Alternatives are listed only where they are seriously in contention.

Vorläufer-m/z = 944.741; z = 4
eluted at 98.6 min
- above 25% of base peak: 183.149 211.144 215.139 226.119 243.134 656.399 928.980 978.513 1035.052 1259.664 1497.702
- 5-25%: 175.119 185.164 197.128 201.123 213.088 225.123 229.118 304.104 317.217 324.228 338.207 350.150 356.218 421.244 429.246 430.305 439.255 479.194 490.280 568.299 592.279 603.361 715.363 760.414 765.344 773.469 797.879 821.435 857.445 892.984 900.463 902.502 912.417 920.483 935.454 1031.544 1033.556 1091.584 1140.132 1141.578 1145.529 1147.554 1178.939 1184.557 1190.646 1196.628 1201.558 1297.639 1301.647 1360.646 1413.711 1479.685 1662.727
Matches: {"ELLTEFGYKGEETPIIVGSALC[Carbamidomethyl]ALEQRDPELGLK": "fairly confident, 90%"}
Molecular formula: C168H271N41O55S
Theoretical neutral mass: 3774.9390 Da
Protein: Elongation factor Tu, mitochondrial (TUFM, P49410)
Neutral mass: 3774.935 Da
Order not fixed by the main ion series: E1-L2, T4-E12, S19-A20, L21-D28, P29-E30, G32-K34
Annotated peaks:
| m/z | ion |
|---|---|
| 183.149 | internal-PI-CO |
| 211.144 | internal-PI |
| 213.088 | internal-DP |
| 215.139 | a(2) |
| 225.123 | b(2)-H2O |
| 243.134 | b(2) |
| 317.217 | y(3) |
| 324.228 | internal-PII |
| 338.207 | b(3)-H2O |
| 356.218 | b(3) |
| 430.305 | y(4) |
| 439.255 | b(4)-H2O |
| 568.299 | b(5)-H2O |
| 656.399 | y(6) |
| 715.363 | b(6)-H2O |
| 760.414 | y(21)+++ |
| 797.879 | b(14)++ |
| 821.435 | y(14)++ |
| 900.463 | y(16)++ |
| 920.483 | y(17)-NH3++ |
| 928.980 | y(17)++ |
| 935.454 | b(8)-H2O |
| 978.513 | y(18)++ |
| 1035.052 | y(19)++ |
| 1091.584 | y(20)++ |
| 1140.132 | y(21)++ |
| 1190.646 | y(22)++ |
| 1479.685 | b(13)-H2O |
| 1497.702 | b(13) |

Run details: Organism: Bos taurus. The sample: material: anterior pituitary; time: 21 weeks of age. Proteolysis was carried out with trypsin. Fragment spectra were generated by HCD and measured on Q Exactive HF.